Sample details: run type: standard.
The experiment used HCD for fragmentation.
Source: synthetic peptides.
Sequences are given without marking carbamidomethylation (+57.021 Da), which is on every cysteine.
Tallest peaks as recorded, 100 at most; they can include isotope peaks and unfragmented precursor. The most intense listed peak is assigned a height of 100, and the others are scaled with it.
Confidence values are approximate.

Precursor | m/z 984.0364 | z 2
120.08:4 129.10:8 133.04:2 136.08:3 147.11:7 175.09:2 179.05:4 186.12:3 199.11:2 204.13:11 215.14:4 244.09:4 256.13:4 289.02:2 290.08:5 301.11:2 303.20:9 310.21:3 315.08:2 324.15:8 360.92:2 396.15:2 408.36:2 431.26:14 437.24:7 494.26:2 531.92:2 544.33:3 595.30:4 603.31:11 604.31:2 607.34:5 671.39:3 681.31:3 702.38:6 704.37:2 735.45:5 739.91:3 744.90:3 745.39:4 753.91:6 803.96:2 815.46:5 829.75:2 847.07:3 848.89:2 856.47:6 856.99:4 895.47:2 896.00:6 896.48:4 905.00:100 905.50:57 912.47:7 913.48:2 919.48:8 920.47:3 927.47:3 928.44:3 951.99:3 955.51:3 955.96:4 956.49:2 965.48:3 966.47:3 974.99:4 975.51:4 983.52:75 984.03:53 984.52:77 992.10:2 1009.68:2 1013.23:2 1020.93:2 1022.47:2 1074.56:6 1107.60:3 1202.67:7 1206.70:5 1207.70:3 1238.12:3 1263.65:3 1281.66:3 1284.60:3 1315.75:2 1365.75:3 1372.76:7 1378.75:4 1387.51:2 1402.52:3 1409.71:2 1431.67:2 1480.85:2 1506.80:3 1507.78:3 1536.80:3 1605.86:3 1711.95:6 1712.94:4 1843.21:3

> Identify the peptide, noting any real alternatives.
1) SAPPELGIKCVLVGDGAVGK, 99%

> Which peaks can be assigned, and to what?
147.11 y1, 204.13 y2, 303.20 y3, 431.26 y5, 603.31 y7, 702.38 y8, 815.46 y9, 1074.56 y11, 1202.67 y12, 1315.75 y13, 1372.76 y14, 1711.95 y17, 856.47 y17(2+), 905.00 y18(2+), 256.13 b3, 595.30 b6, 1536.80 b15, 129.10 y1-18, 186.12 y2-18, 896.00 y18-18(2+), 896.48 y18-17(2+), 975.51 prec-17(2+), 984.03 prec(2+), 244.09 int DGA, 301.11 int GDGA, 324.15 int PPE, 437.24 int PPEL, 494.26 int PPELG, 607.34 int PPELGI, 133.04 immonium C(cam), 604.31 y7 iso1, 905.50 y18(2+) iso1, 984.52 prec(2+) iso1, 1712.94 y17 iso1